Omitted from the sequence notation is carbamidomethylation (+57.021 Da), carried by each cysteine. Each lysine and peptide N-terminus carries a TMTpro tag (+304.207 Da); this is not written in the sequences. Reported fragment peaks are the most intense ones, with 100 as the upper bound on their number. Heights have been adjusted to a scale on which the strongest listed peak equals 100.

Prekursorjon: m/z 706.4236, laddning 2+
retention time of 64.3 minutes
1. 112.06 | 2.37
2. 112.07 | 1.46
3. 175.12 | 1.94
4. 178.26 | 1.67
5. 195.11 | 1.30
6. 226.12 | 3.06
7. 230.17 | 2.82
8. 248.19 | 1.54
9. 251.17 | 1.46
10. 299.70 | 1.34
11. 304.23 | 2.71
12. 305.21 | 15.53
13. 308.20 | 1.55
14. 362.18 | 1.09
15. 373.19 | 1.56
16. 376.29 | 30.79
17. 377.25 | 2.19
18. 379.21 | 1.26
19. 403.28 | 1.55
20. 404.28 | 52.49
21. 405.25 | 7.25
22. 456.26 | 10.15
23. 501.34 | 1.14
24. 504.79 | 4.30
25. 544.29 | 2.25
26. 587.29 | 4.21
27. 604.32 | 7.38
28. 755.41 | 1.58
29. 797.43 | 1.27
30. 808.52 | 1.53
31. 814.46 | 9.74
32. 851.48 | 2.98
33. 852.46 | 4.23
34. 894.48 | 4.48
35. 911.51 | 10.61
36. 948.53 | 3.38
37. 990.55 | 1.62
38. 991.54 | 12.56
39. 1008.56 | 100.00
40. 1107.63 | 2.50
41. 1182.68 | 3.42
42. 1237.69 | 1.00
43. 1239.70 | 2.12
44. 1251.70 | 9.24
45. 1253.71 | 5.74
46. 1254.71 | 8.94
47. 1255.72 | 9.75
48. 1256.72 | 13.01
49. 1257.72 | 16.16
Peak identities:
* 175.12 = y1
* 195.11 = int PP
* 226.12 = int PQ
* 305.21 = tag ion
* 308.20 = int PPL
* 362.18 = y3-NH3
* 373.19 = int PQF
* 376.29 = a1
* 379.21 = y3
* 404.28 = b1
* 405.25 = int PPPL
* 456.26 = y8²⁺
* 501.34 = b2
* 504.79 = y9²⁺
* 587.29 = y5-NH3
* 604.32 = y5
* 797.43 = y7-NH3
* 808.52 = b5
* 814.46 = y7
* 894.48 = y8-NH3
* 911.51 = y8
* 991.54 = y9-NH3
* 1008.56 = y9
Best candidate: VPPPLPQFGR
Probability correct: 99%
Modifications: only the fixed ones
Precursor mass error: +1.3 ppm
Intensity explained: 73%
Bond coverage: 6 of 9
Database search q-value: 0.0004
Precursor neutral mass: 1410.833 Da
Order not shown by the fragments: P4-L5, P6-Q7, F8-G9

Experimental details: Derived from Mus musculus. Experimental condition: material: heart. Peptides were produced with trypsin as the protease. For these measurements the instrument was Orbitrap Fusion Lumos and fragmentation was done by HCD.